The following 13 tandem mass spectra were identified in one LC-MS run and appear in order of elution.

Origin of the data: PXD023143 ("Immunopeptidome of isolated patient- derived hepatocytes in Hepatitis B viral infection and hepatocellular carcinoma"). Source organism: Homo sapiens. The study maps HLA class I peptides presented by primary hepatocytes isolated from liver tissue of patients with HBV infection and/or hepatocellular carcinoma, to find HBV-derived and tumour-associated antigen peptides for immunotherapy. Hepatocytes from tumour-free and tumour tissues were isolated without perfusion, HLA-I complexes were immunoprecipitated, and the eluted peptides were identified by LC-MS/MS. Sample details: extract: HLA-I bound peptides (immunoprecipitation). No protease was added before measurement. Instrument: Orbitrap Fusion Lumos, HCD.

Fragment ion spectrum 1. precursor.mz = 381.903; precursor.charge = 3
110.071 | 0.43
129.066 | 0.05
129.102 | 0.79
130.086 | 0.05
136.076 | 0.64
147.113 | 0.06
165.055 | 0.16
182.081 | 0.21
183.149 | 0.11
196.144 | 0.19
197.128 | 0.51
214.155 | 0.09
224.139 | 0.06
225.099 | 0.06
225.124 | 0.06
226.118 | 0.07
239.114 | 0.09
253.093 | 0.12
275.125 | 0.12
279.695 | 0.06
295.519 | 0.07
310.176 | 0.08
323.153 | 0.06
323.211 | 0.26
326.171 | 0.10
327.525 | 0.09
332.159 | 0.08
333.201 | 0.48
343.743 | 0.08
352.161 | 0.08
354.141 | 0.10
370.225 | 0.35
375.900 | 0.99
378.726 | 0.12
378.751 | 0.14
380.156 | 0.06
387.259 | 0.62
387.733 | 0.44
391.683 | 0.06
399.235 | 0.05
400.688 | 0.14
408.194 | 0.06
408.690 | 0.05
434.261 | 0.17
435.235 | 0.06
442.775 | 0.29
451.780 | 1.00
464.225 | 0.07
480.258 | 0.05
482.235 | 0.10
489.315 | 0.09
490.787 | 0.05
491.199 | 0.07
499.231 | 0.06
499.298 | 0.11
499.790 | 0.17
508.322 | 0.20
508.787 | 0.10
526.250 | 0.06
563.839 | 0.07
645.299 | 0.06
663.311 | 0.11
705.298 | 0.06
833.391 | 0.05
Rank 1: QLESKVRRK (prob. 99%)
Monoisotopic mass: 1142.6884 Da
Explained intensity: 39%
Fragment ions: y1-H2O+ at 129.102, y1-NH3+ at 130.086, y1+ at 147.113, a2+ at 214.155, b2-H2O+ at 224.139, b2-NH3+ at 225.124, y4++ at 279.695, y5++ at 343.743, p-H2O+++ at 375.900, y6++ at 387.259, y7-H2O++ at 442.775, y7++ at 451.780, b8-NH3++ at 490.787, b8++ at 499.298, y8++ at 508.322
Likely interfering peptide: KVDHHTDKY (3+), giving y1+ at 182.081, y2+ at 310.176, b4+ at 480.258, y4+ at 526.250, y5+ at 663.311, b7+ at 833.391

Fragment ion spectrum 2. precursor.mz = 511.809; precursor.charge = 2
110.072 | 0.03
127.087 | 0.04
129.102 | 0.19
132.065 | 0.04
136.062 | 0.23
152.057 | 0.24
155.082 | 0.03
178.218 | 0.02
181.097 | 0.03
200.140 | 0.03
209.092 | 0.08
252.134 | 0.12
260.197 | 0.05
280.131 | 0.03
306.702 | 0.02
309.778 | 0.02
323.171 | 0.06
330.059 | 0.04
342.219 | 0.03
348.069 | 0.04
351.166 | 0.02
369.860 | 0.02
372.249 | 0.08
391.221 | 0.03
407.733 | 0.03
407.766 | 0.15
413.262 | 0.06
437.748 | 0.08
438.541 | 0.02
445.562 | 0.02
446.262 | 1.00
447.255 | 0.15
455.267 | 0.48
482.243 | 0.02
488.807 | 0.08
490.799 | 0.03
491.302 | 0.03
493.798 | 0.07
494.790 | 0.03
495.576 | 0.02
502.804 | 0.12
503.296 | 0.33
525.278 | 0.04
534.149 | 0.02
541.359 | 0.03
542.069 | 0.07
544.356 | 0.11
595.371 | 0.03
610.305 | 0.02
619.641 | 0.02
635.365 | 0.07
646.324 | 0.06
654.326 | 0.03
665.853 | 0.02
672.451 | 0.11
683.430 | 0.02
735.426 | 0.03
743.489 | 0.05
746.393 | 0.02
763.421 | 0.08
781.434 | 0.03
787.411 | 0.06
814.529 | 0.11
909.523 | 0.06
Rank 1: [Gln->pyro-Glu]-QPAAKRQKL (prob. 99%)
Monoisotopic mass: 1021.6033 Da
Explained intensity: 53%
Fragment ions: a2+ at 181.097, int AK at 200.140, b2+ at 209.092, a3+ at 252.134, y2+ at 260.197, b3+ at 280.131, a4+ at 323.171, b4+ at 351.166, y6++ at 372.249, y7++ at 407.766, int KRQ at 413.262, b8-NH3++ at 437.748, b8++ at 446.262, p-H2O++ at 502.804, p-NH3++ at 503.296, int KRQK at 541.359, y4+ at 544.356, b6+ at 635.365, y5+ at 672.451, a7+ at 735.426, y6+ at 743.489, b7-NH3+ at 746.393, b7+ at 763.421, y7+ at 814.529

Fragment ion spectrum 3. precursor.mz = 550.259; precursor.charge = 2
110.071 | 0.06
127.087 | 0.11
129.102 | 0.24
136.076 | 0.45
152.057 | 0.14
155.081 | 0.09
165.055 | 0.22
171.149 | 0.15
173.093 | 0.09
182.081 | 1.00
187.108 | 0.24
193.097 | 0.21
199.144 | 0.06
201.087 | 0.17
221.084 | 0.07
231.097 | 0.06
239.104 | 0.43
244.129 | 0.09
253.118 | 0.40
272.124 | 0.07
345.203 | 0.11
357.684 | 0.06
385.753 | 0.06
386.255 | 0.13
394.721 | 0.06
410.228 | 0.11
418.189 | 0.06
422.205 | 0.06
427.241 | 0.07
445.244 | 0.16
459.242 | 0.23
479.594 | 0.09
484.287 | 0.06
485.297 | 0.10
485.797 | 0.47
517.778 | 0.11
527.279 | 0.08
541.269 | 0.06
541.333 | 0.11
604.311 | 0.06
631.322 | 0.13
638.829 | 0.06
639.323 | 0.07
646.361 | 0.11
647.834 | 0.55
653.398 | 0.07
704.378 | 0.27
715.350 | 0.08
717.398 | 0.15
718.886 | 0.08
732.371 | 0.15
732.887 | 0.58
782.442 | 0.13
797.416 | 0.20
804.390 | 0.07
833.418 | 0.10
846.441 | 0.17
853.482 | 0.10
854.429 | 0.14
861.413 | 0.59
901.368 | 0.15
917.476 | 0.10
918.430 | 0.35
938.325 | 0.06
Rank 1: VVREM[Oxidation]TEGY (prob. 99%)
Monoisotopic mass: 1098.5016 Da
Explained intensity: 39%
Fragment ions: imm(Y) at 136.076, a2+ at 171.149, y1+ at 182.081, b2+ at 199.144, y2+ at 239.104, b6-H2O++ at 357.684, b7-H2O++ at 422.205, b4+ at 484.287, b5+ at 631.322, a6+ at 704.378, b6-NH3+ at 715.350, b6+ at 732.371, b7-CH4SO+ at 797.416, a7+ at 833.418, b7+ at 861.413, y7+ at 901.368, b8+ at 918.430
Likely interfering peptide: KM[Oxidation]KEIAEAY (2+), giving y2+ at 253.118, b5+ at 646.361, b6+ at 717.398, b7+ at 846.441, b8+ at 917.476

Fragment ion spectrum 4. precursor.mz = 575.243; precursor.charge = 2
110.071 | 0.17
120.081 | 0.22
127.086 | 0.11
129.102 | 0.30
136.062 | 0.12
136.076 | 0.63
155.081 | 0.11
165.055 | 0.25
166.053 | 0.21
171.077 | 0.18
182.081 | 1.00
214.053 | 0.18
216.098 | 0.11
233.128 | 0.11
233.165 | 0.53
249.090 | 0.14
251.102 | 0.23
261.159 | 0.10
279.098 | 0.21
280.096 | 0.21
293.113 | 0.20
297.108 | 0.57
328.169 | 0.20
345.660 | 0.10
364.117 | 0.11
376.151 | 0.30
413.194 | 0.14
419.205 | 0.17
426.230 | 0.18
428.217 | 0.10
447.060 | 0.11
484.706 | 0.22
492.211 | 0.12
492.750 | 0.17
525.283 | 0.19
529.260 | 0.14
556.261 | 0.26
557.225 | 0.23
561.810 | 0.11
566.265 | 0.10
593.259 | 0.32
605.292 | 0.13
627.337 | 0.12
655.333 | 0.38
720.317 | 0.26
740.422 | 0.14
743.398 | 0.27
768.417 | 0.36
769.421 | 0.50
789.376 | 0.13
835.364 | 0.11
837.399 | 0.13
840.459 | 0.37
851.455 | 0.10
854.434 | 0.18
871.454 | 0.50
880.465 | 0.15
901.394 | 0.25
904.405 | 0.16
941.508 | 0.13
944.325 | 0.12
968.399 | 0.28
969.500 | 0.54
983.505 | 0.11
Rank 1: TM[Oxidation]KDTPYDY (prob. 99%)
Monoisotopic mass: 1148.4696 Da
Explained intensity: 34%
Fragment ions: imm(Y) at 136.076, y1+ at 182.081, b2+ at 249.090, y2-H2O+ at 279.098, y2+ at 297.108, b6++ at 345.660, int PYD at 376.151, b8++ at 484.706, b4+ at 492.211, b5-CH4SO+ at 529.260, y4+ at 557.225, b5+ at 593.259, b7-CH4SO+ at 789.376, b7-H2O+ at 835.364, y7+ at 901.394, b8-CH4SO+ at 904.405, b8+ at 968.399

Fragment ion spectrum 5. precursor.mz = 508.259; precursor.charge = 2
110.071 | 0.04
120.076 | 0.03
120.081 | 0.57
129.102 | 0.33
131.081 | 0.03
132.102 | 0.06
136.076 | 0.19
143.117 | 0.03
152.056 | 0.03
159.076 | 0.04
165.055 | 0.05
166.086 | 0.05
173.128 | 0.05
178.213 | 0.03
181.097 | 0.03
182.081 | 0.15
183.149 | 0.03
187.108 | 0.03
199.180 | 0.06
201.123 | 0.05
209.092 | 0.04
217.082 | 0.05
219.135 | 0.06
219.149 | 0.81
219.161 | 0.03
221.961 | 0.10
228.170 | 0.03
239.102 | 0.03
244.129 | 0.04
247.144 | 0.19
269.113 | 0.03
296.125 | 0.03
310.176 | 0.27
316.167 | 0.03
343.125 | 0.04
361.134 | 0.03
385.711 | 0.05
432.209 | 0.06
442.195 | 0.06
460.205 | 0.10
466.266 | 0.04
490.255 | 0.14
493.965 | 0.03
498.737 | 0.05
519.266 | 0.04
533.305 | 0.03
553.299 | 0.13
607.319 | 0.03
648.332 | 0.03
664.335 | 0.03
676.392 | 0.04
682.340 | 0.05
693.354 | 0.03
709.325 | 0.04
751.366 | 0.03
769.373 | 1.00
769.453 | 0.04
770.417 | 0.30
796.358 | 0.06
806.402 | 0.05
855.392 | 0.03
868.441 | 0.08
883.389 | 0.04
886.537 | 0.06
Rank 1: FVSESGVKY (prob. 99%)
Monoisotopic mass: 1014.5022 Da
Explained intensity: 59%
Fragment ions: imm(F) at 120.081, imm(Y) at 136.076, y1+ at 182.081, int VS at 187.108, int SE at 217.082, a2+ at 219.149, int VK at 228.170, int SGV at 244.129, b2+ at 247.144, y2+ at 310.176, b3-H2O+ at 316.167, int SESG at 361.134, y4+ at 466.266, y5+ at 553.299, y6-H2O+ at 664.335, y6+ at 682.340, y7-H2O+ at 751.366, y7+ at 769.373, y8+ at 868.441

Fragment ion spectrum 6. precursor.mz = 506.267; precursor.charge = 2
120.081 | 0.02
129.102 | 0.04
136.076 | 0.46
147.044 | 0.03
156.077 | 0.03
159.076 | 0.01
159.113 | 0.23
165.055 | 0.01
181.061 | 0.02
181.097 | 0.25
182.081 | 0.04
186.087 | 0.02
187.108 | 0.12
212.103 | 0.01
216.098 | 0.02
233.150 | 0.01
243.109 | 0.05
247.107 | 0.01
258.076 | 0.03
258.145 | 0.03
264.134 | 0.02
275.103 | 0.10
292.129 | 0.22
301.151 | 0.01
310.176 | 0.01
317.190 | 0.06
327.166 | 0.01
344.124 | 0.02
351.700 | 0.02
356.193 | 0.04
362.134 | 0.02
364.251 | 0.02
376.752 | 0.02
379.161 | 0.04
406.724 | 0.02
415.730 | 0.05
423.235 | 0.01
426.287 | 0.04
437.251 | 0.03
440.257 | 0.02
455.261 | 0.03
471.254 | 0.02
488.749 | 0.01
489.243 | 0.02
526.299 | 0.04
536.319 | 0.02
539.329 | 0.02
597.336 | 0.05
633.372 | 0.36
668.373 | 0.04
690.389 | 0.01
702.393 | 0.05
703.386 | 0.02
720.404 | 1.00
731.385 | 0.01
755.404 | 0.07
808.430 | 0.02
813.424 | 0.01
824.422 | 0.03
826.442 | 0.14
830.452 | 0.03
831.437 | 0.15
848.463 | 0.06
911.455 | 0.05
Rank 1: YQSPVRVY (prob. 99%)
Monoisotopic mass: 1010.5185 Da
Explained intensity: 63%
Fragment ions: imm(Y) at 136.076, y1+ at 182.081, int QS at 216.098, a2+ at 264.134, b2-NH3+ at 275.103, b2+ at 292.129, y5++ at 317.190, y6-H2O++ at 351.700, b3-NH3+ at 362.134, b3+ at 379.161, b7-H2O++ at 406.724, b7++ at 415.730, y3+ at 437.251, y4+ at 536.319, y5+ at 633.372, y6-H2O+ at 702.393, a6+ at 703.386, y6+ at 720.404, b6+ at 731.385, b7-NH3+ at 813.424, b7+ at 830.452, y7-NH3+ at 831.437, y7+ at 848.463

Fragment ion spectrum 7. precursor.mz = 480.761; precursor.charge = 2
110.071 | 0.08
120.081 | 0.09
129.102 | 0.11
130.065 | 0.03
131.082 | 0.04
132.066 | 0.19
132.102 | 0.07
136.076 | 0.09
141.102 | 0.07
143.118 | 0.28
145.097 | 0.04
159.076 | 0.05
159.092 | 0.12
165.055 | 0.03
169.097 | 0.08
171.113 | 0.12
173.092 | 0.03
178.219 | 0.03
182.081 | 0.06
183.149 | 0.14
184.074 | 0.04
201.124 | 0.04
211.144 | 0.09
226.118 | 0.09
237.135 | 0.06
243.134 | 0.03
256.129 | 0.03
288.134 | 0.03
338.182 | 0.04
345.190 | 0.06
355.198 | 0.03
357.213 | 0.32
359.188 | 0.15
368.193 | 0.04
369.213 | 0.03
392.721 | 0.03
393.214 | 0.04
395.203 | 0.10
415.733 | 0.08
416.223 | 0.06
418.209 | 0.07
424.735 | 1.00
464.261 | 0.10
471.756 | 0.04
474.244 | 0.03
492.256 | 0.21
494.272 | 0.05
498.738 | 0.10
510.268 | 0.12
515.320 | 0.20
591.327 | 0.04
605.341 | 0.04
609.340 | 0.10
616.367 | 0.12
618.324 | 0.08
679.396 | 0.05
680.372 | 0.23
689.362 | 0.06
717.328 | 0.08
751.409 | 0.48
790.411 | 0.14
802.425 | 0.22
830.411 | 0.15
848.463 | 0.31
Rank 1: AVTASIHVY (prob. 99%)
Monoisotopic mass: 959.5076 Da
Explained intensity: 17%
Fragment ions: imm(H) at 110.071, imm(Y) at 136.076, a2+ at 143.118, b2+ at 171.113, y1+ at 182.081, y3+ at 418.209, p-H2O++ at 471.756, y5+ at 618.324, b7+ at 680.372, y6+ at 689.362, y7+ at 790.411
Likely interfering peptide: LPASVHPQL (2+), giving y1+ at 132.102, b2+ at 211.144, y3+ at 357.213, b4+ at 369.213, y4+ at 494.272, b6+ at 605.341, y7+ at 751.409, y8+ at 848.463

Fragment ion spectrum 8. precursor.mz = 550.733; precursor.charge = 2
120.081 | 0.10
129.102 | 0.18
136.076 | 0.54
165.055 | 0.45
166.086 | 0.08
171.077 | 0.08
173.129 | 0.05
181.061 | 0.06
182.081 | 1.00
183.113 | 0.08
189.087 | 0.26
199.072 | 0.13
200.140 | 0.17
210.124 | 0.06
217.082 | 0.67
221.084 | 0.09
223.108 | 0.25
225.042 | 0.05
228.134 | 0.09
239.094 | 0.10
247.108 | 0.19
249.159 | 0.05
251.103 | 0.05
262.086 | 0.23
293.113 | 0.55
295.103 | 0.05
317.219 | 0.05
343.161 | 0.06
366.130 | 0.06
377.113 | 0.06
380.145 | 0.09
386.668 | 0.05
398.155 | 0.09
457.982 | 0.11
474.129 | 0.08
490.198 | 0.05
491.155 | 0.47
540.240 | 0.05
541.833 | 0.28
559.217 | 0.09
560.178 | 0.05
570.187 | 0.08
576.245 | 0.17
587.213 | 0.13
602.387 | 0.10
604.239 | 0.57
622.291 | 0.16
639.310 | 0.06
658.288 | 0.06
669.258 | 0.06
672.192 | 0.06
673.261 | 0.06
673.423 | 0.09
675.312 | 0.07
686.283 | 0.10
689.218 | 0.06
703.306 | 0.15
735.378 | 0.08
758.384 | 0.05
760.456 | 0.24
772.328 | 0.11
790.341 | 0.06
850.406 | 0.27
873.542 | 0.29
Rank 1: NM[Oxidation]NDLVSEY (prob. 99%)
Monoisotopic mass: 1099.4492 Da
Explained intensity: 56%
Fragment ions: imm(Y) at 136.076, y1+ at 182.081, int SE-CO at 189.087, int SE-H2O at 199.072, int SE at 217.082, b2+ at 262.086, y2-H2O+ at 293.113, int NDL at 343.161, int M[Oxidation]ND at 377.113, y3-H2O+ at 380.145, y3+ at 398.155, b4-NH3+ at 474.129, int M[Oxidation]NDL at 490.198, b4+ at 491.155, b5-CH4SO+ at 540.240, a5+ at 576.245, b5-NH3+ at 587.213, b5+ at 604.239, b6-CH4SO+ at 639.310, a6+ at 675.312, b6-NH3+ at 686.283, b6+ at 703.306, b7-H2O+ at 772.328, b7+ at 790.341
Likely interfering peptide: SYDLANRDF (2+), giving y1+ at 166.086, b2+ at 251.103, b3+ at 366.130, y5+ at 622.291, y6+ at 735.378, y7+ at 850.406

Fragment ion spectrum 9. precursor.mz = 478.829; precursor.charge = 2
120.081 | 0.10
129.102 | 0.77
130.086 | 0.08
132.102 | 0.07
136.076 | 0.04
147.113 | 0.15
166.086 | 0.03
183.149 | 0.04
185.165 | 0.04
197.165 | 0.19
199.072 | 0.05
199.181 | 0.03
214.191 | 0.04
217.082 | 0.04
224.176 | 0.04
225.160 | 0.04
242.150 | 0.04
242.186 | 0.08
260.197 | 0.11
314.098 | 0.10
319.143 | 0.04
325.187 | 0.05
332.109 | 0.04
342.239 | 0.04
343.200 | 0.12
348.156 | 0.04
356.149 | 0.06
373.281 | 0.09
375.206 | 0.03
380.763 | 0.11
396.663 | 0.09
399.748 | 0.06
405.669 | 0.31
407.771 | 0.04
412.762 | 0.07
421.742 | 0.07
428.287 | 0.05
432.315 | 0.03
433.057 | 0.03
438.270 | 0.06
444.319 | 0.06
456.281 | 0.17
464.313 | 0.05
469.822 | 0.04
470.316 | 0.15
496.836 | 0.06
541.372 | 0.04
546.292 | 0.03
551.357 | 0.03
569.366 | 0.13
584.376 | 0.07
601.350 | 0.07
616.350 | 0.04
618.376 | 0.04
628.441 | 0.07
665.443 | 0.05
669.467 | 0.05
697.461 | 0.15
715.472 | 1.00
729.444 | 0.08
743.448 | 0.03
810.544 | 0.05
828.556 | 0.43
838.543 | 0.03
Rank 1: KISALALLK (prob. 98%)
Monoisotopic mass: 955.6430 Da
Explained intensity: 55%
Fragment ions: y1-H2O+ at 129.102, y1-NH3+ at 130.086, y1+ at 147.113, a2+ at 214.191, b2-H2O+ at 224.176, b2-NH3+ at 225.160, b2+ at 242.186, y2+ at 260.197, int SALA at 343.200, y3+ at 373.281, y4+ at 444.319, p-H2O++ at 469.822, p-NH3++ at 470.316, b6+ at 584.376, y6+ at 628.441, a7+ at 669.467, b7+ at 697.461, y7+ at 715.472, b8+ at 810.544, y8+ at 828.556

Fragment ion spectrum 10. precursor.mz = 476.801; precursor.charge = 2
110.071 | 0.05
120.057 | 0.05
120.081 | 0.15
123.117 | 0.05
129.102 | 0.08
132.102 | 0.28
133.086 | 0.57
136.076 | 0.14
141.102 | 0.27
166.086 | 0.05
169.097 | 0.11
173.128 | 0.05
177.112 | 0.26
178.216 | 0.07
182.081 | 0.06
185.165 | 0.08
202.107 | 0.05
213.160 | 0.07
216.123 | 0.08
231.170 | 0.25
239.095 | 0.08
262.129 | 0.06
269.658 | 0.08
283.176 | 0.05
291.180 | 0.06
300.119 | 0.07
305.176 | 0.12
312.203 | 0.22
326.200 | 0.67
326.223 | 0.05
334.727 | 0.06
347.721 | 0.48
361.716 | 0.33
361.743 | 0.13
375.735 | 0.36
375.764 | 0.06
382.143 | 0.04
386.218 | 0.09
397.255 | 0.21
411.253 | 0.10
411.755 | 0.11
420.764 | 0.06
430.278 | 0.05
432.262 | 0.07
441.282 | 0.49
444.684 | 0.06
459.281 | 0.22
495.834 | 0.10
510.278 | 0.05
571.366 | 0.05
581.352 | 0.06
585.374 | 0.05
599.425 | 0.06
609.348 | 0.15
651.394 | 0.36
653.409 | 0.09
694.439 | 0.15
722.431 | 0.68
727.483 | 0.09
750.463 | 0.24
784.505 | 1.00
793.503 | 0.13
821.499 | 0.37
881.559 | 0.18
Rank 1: APGQRVLVL (prob. 99%)
Monoisotopic mass: 951.5866 Da
Explained intensity: 49%
Fragment ions: y1+ at 132.102, a2+ at 141.102, b2+ at 169.097, y2-H2O+ at 213.160, y2+ at 231.170, b6++ at 305.176, b7++ at 361.716, b8++ at 411.253, y8++ at 441.282, b5+ at 510.278, a6+ at 581.352, y5+ at 599.425, b6+ at 609.348, int PGQRVL at 651.394, a7+ at 694.439, b7+ at 722.431, y6+ at 727.483, y7+ at 784.505, a8+ at 793.503, b8+ at 821.499, y8+ at 881.559

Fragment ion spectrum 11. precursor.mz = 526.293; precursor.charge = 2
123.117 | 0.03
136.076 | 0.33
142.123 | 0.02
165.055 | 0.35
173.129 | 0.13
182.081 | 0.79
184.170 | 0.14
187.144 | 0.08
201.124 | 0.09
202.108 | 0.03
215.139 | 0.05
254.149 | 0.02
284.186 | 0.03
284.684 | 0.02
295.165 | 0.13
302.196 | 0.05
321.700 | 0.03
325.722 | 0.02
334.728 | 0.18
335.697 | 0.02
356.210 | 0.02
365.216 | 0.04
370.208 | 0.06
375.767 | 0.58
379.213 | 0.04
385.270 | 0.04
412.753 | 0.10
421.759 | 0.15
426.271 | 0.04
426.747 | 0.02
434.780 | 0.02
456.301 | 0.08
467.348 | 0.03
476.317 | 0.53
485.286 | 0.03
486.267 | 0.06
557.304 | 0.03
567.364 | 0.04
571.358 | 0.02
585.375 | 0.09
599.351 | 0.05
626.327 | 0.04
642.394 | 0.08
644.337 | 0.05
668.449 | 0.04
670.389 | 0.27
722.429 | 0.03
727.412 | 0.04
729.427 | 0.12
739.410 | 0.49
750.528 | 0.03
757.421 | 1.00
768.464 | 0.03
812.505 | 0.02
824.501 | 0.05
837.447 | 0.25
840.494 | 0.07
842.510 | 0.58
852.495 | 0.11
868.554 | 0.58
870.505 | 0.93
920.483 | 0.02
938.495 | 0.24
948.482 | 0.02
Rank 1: LTDRLASLY (prob. 99%)
Monoisotopic mass: 1050.5710 Da
Explained intensity: 62%
Fragment ions: imm(Y) at 136.076, int SL-CO at 173.129, y1+ at 182.081, a2+ at 187.144, int SL at 201.124, b2+ at 215.139, y2+ at 295.165, b6++ at 335.697, b7-H2O++ at 370.208, b7++ at 379.213, b8-H2O++ at 426.747, b4+ at 486.267, a5+ at 571.358, b5+ at 599.351, a6+ at 642.394, b6+ at 670.389, a7+ at 729.427, b7-H2O+ at 739.410, b7+ at 757.421, y7+ at 837.447, a8+ at 842.510, b8-H2O+ at 852.495, b8+ at 870.505, y8-H2O+ at 920.483, y8+ at 938.495

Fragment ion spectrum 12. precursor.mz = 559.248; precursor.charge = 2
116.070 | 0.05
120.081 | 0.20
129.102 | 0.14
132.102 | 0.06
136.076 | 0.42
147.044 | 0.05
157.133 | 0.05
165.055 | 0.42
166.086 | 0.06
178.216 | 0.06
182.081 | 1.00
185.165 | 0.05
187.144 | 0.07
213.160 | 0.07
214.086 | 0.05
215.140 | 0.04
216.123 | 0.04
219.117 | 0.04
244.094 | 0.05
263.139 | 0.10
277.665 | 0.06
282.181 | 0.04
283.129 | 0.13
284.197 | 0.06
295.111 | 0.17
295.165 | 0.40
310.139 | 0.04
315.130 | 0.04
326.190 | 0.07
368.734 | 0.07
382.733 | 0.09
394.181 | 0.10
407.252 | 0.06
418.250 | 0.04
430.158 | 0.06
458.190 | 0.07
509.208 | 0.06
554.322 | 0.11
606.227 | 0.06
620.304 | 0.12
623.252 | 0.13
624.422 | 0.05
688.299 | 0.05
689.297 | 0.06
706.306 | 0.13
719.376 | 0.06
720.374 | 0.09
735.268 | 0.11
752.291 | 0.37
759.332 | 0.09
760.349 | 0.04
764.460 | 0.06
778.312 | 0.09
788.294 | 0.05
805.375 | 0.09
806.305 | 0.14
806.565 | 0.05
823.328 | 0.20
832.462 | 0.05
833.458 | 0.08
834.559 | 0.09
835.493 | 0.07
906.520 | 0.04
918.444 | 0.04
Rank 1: FM[Oxidation]VDNEAIY (prob. 99%)
Monoisotopic mass: 1116.4798 Da
Explained intensity: 55%
Fragment ions: imm(F) at 120.081, imm(Y) at 136.076, y1+ at 182.081, int NE at 244.094, b2+ at 295.111, y2+ at 295.165, int NEA at 315.130, b3+ at 394.181, int DNEA at 430.158, int VDNE at 458.190, b4+ at 509.208, b5-NH3+ at 606.227, b5+ at 623.252, b6-CH4SO+ at 688.299, y6-H2O+ at 706.306, b6-NH3+ at 735.268, b6+ at 752.291, b7-CH4SO+ at 759.332, y7-H2O+ at 805.375, b7-NH3+ at 806.305, b7+ at 823.328

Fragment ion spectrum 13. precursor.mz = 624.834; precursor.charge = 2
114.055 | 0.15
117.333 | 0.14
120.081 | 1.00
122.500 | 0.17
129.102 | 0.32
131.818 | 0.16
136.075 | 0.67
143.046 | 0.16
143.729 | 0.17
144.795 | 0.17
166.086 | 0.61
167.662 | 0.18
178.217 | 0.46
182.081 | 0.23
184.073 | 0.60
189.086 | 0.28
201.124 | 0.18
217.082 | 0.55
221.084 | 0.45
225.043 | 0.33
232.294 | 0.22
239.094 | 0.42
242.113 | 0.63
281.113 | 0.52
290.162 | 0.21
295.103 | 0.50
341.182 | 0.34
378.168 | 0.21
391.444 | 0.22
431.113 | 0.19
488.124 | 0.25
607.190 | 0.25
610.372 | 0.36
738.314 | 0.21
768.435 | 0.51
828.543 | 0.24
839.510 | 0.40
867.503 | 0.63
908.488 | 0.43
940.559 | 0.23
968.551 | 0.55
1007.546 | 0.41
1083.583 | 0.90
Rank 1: [Acetyl]-AQVLRGTVTDF (prob. 99%)
Monoisotopic mass: 1247.6510 Da
Explained intensity: 55%
Fragment ions: b1+ at 114.055, imm(F) at 120.081, y1+ at 166.086, int TD-CO at 189.086, int TV at 201.124, int TD at 217.082, b2+ at 242.113, y2+ at 281.113, b3+ at 341.182, b5+ at 610.372, b7+ at 768.435, a8+ at 839.510, b8+ at 867.503, y8+ at 908.488, a9+ at 940.559, b9+ at 968.551, y9+ at 1007.546, b10+ at 1083.583